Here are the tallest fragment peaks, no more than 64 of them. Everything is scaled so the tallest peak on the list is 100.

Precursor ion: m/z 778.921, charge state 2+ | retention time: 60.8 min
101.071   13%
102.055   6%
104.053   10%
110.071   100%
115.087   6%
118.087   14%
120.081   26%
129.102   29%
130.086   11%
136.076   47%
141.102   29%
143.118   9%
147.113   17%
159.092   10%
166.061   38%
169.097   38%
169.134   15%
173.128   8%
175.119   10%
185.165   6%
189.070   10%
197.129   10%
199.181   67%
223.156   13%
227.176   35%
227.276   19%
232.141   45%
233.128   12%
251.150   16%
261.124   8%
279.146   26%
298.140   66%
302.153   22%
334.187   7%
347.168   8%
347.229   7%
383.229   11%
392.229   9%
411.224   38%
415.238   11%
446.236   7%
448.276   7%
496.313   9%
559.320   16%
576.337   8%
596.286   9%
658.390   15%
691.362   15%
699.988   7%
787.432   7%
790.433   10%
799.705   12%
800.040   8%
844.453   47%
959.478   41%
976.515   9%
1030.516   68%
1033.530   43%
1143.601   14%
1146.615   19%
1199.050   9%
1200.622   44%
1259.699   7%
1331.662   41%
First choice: PAELLGWVDQTSLK (confidence 0.99)
PTMs: none
Formula: C71H113N17O22
Share of listed intensity explained: 32%
Backbone bonds with an ion: 11 of 13
Neutral mass: 1555.827 Da
Annotated peaks: 101.071 -> Imm-Q, 102.055 -> Imm-E, 129.102 -> y1-18, 130.086 -> y1-17, 141.102 -> a2, 147.113 -> y1, 159.092 -> Imm-W, 169.097 -> b2, 298.140 -> b3, 347.229 -> y3, 383.229 -> a4, 411.224 -> b4, 448.276 -> y4, 576.337 -> y5, 691.362 -> y6, 790.433 -> y7, 959.478 -> y8-17, 976.515 -> y8, 1033.530 -> y9, 1146.615 -> y10, 1259.699 -> y11

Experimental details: The peptides come from proteins digested with trypsin. Fragmentation was done with HCD.